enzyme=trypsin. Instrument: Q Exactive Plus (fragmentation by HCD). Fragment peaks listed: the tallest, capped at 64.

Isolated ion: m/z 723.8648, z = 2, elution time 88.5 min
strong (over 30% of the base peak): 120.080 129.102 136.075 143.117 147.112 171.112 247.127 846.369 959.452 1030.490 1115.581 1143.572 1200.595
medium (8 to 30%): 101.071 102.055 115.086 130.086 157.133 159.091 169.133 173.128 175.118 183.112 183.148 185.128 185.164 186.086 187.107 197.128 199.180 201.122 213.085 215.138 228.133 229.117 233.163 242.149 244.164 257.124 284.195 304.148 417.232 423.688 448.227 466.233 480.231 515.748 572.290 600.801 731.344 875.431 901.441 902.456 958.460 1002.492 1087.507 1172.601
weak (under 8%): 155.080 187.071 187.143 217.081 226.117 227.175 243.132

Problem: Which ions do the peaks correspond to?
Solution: 247.127 (y2), 304.148 (y3), 417.232 (y4), 448.227 (b4), 731.344 (b7), 846.369 (b8), 423.688 (b8 2+), 959.452 (b9), 480.231 (b9 2+), 1030.490 (b10), 515.748 (b10 2+), 1143.572 (b11), 572.290 (b11 2+), 1200.595 (b12), 600.801 (b12 2+), 229.117 (y2-H2O), 101.071 (a2), 1002.492 (a10), 1115.581 (a11), 1172.601 (a12), 143.117 (internal-LG-CO), 155.080 (internal-PG), 157.133 (internal-IA-CO), 171.112 (internal-LG), 185.128 (internal-IA), 187.071 (internal-GE), 242.149 (internal-ALG), 284.195 (internal-LGL), 102.055 (Imm-E), 136.075 (Imm-Y)

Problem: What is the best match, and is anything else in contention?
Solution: AGYRPGEDIALGLD
Confidence: 99%

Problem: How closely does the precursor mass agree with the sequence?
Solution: Since the calculated m/z is 723.8648, the error works out to 0.0 ppm.